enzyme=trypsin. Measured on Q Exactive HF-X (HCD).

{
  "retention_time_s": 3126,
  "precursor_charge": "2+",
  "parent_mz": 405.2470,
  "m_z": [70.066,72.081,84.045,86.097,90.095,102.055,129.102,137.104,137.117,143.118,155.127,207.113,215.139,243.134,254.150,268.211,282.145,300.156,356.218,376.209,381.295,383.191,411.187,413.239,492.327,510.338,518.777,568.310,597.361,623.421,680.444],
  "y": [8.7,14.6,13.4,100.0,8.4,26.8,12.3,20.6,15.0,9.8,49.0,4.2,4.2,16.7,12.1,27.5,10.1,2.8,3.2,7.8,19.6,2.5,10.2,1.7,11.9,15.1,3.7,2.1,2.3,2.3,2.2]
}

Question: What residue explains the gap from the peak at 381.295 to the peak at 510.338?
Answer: They sit 129.043 apart, and that matches glutamate (E) (residue mass 129.043).

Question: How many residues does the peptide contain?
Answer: It contains 7 residues.

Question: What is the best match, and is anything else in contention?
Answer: TTPEIIK(+8.01) (very strong)

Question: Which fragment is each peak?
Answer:
| m/z | ion |
|---|---|
| 70.066 | immonium P |
| 84.045 | immonium E-H2O |
| 86.097 | immonium L/I |
| 102.055 | immonium E |
| 137.117 | y1-H2O |
| 155.127 | y1 |
| 215.139 | internal EI-CO |
| 243.134 | internal EI |
| 268.211 | y2 |
| 282.145 | b3-H2O |
| 300.156 | b3 |
| 356.218 | internal EII |
| 381.295 | y3 |
| 411.187 | b4-H2O |
| 492.327 | y4-H2O |
| 510.338 | y4 |

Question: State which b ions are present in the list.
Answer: b3.

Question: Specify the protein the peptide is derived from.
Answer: Treslin (Ticrr, Q8BQ33), residues 1662 to 1668.

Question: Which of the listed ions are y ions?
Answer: y1, y2, y3 and y4.

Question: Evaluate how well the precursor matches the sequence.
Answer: Calculation gives m/z 405.2466, hence an error of +1.1 ppm.